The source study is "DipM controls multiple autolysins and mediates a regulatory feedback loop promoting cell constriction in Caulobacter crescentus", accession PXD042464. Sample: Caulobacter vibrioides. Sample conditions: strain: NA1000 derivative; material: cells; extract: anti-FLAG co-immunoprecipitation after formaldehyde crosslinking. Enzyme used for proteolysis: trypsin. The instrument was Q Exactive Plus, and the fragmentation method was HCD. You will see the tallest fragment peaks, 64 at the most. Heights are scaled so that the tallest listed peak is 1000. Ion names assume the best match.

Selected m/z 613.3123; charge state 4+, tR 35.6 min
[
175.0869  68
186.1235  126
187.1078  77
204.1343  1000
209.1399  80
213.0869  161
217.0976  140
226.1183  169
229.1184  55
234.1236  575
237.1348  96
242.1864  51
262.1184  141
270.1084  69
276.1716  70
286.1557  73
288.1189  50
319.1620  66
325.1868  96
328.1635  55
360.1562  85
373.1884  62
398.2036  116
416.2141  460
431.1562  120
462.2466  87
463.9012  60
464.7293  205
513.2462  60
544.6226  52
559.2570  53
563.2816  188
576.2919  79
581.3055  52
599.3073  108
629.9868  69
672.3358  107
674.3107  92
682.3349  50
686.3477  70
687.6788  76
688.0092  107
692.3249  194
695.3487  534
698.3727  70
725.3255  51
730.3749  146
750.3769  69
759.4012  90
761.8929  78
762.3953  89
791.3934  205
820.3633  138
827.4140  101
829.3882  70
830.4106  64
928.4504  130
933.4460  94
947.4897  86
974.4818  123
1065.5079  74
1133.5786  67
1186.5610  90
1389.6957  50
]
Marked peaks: 204.1343 y2; 319.1620 y3; 416.2141 y4; 563.2816 y5; 692.3249 y6; 791.3934 y7; 928.4504 y8; 464.7293 y8++; 1065.5079 y9; 1389.6957 y12; 695.3487 y12++; 463.9012 y12+++; 759.4012 y13++; 687.6788 y17+++; 730.3749 y18+++; 262.1184 b2; 576.2919 b4; 820.3633 b6; 933.4460 b7; 761.8929 b12++; 629.9868 b15+++; 186.1235 y2-H2O; 187.1078 y2-NH3; 398.2036 y4-H2O; 674.3107 y6-H2O; 686.3477 y12-H2O++; 373.1884 b3-NH3; 234.1236 a2; 209.1399 internal VH-CO; 213.0869 internal PD; 226.1183 internal PQ; 229.1184 internal VE; 237.1348 internal VH; 242.1864 internal IK; 270.1084 internal PDG; 276.1716 internal FK; 325.1868 internal PQV; 360.1562 internal FPD; 431.1562 internal WDE; 462.2466 internal FKW; 513.2462 internal HVEF; 599.3073 internal PQVHH; 698.3727 internal PQVHHV; 688.0092 y17+++ M+1; 762.3953 b12++ M+1
Ranked matches:
  NFKWDEIKPQVHHVEFPDGK, probability 99%
Modified residues: none
Calculated mass: 2449.2179 Da
Intensity explained: 83%
Bond coverage: 14 of 19
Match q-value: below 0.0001
Protein: Adenosylhomocysteinase (ahcY, Q9ABH0)
Order not shown by the fragments: N1-F2, D5-E6, P9-V11, G19-K20